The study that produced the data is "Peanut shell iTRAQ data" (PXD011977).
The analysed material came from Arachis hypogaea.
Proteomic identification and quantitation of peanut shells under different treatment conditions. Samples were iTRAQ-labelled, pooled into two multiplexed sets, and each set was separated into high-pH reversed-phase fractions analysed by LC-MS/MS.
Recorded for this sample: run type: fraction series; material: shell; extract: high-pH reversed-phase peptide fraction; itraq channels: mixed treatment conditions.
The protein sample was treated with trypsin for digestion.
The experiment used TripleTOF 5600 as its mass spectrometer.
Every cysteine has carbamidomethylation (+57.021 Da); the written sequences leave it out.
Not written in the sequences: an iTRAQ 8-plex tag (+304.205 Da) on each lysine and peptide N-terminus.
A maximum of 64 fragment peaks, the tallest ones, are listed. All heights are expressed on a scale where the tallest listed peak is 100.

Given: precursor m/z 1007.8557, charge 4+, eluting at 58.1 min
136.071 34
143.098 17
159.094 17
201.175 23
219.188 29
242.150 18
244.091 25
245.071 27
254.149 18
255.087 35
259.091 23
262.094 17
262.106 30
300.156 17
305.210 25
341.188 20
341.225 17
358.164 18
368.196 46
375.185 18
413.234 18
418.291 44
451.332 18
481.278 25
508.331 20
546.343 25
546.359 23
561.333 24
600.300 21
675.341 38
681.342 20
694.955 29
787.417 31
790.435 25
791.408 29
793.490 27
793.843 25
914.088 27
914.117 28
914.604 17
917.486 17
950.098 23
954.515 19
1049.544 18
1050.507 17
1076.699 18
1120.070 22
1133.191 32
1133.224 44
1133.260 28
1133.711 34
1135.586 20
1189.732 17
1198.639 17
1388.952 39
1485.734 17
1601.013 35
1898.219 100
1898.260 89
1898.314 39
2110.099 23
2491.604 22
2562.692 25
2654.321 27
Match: IQPSILKPDIIAPGVNILAAYSLGTSPTTLLQD (prob. 90%)
Calculated mass: 4027.3070 Da; Mass error: +21.5 ppm; Matched intensity: 30%; Backbone bonds with an ion: 11 of 32; Measured neutral mass: 4027.394 Da; Termini: one end was not made by the enzyme; Residues the ladder does not order: P3-K7, P8-D9, P13-N16, L18-S26, P27-L30, Q32-D33
Peak labels: y2-18 (244.09) | int. PGV (254.15) | y2 (262.11) | int. PTT (300.16) | tag ion (305.21) | y3-17 (358.16) | y3 (375.19) | b1 (418.29) | int. PGVNI (481.28) | b2 (546.36) | b7(2+) (694.96) | y7 (787.42) | b11(2+) (914.09) | b16(2+) (1133.19) | b17(2+) (1189.73) | b9 (1601.01) | b12 (1898.22)